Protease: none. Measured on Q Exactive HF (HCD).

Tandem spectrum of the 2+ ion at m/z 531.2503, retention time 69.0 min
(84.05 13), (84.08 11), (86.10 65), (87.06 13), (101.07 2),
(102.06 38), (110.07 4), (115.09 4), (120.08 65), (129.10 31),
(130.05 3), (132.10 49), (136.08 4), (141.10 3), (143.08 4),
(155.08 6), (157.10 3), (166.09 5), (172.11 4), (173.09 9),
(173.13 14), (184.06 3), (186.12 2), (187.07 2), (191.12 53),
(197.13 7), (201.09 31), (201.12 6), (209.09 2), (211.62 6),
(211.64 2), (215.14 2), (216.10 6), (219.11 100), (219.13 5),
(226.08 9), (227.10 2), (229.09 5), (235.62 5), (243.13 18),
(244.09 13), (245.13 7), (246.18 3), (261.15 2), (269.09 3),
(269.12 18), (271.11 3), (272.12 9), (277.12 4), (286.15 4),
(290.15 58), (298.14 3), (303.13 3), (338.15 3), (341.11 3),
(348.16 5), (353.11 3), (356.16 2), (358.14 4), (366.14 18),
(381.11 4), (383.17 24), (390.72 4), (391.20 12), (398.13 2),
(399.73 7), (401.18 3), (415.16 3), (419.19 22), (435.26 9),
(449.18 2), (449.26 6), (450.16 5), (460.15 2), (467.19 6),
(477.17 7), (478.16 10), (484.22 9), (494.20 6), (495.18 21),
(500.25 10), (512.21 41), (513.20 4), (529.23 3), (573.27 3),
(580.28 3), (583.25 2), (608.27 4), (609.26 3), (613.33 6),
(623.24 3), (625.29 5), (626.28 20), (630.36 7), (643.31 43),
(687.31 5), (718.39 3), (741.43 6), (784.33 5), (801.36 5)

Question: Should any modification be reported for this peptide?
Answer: No reportable modification.

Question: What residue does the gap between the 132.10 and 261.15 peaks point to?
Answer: It works out to 129.05, which fits glutamate (E) (residue mass 129.04).

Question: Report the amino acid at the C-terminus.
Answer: L/I (leucine or isoleucine).

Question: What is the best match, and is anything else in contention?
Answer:
* FAAEPGNNEL - very strong, 99%

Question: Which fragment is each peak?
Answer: 219.11 (b2) | 120.08 (imm F) | 86.10 (imm L/I) | 290.15 (b3) | 191.12 (a2) | 132.10 (y1) | 643.31 (y6) | 512.21 (PGNNE internal) | 102.06 (imm E) | 201.09 (AE internal) | 383.17 (PGNN internal) | 419.19 (b4) | 626.28 (y6-NH3) | 269.12 (PGN internal) | 243.13 (y2-H2O) | 84.05 (imm E-H2O) | 244.09 (NE internal) | 87.06 (imm N) | 391.20 (a4) | 272.12 (AAE internal) | 226.08 (NE-H2O internal) | 173.09 (AE-CO internal) | 155.08 (PG internal) | 216.10 (NE-CO internal) | 801.36 (b8) | 625.29 (y6-H2O) | 784.33 (b8-NH3) | 229.09 (NN internal) | 687.31 (b7) | 143.08 (AA internal) | 115.09 (AA-CO internal) | 358.14 (NNE internal) | 401.18 (b4-H2O) | 529.23 (y5-NH3) | 415.16 (GNNE internal) | 298.14 (AEP internal) | 573.27 (b6) | 261.15 (y2) | 227.10 (EP internal) | 209.09 (EP-H2O internal)

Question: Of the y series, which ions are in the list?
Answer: y1, y2 and y6.